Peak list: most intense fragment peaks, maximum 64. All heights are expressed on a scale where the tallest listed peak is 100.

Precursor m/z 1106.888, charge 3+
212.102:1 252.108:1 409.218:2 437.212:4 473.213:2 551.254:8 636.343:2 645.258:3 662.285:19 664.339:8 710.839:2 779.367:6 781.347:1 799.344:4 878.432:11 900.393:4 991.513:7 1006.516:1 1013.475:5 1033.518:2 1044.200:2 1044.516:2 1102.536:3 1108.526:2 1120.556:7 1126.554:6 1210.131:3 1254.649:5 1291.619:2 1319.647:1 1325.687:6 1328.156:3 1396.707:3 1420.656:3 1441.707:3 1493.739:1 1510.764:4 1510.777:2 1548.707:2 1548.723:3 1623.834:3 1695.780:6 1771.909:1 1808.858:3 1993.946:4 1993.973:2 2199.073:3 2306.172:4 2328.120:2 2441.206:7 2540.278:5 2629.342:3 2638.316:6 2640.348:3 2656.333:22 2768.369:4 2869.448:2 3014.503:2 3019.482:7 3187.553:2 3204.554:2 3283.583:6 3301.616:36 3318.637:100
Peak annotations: 3318.637 = precursor+ | 662.285 = y6+ | 878.432 = b8+ | 551.254 = b5+ | 664.339 = b6+ | 1120.556 = b10+ | 2441.206 = y22+ | 991.513 = b9+ | 3019.482 = y27+ | 1695.780 = b15+ | 1126.554 = y10+ | 1325.687 = y12+ | 779.367 = b7+ | 2540.278 = y23+ | 1013.475 = y9+ | 1254.649 = y11+ | 437.212 = b4+ | 2306.172 = b21+ | 900.393 = y8+ | 799.344 = y7+ | 2768.369 = y25+ | 1441.707 = y26++ | 2640.348 = b24-NH3+ | 1623.834 = y15+ | 645.258 = y6-NH3+ | 2199.073 = y20+ | 1210.131 = b22++ | 1102.536 = b10-H2O+ | 1548.723 = b14+ | 1328.156 = y24++ | 1808.858 = b16+ | 1396.707 = y13+ | 1420.656 = b13+ | 3187.553 = y29-H2O+ | 2328.120 = y21+ | 409.218 = a4+ | 710.839 = b13++ | 1291.619 = b12+ | 1993.973 = b18+ | 636.343 = a6+ | 1510.777 = y14+ | 473.213 = PNFN internal | 252.108 = HN internal | 212.102 = PN internal | 1319.647 = y24-NH3++ | 1493.739 = y14-NH3+
Sequence: LGEHNIDVLEGNEQFINAAKIITHPNFNGN
Confidence in the match: very high
Lower-ranked matches: none in contention
Mods: none
Elemental formula: C146H224N42O47
Theoretical neutral mass: 3317.6429 Da
Intensity explained: 74%
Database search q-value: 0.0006
Order not shown by the fragments: L1-E3, G11-N12, P25-N30

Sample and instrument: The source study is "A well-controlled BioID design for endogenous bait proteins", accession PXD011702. The sample derives from Homo sapiens. HCT116 cells, doxorubicin 1 µM and biotin 50 µM for 24 h, RIPA lysis, streptavidin bead enrichment of biotinylated proteins, on-bead trypsin digestion, label-free LC-MS/MS on Q Exactive (HCD). Recorded for this sample: strain: HCT116; material: cells; treatment: doxorubicin and biotin; dose: doxorubicin 1 µM; biotin 50 µM; time: 24 h; medium: McCoy's 5A with dialyzed FBS; extract: streptavidin enrichment of biotinylated proteins. The proteins had been digested by trypsin. Mass spectrometer used: Q Exactive. Fragment m/z values are singly charged equivalents where a charge could be assigned, and as recorded otherwise.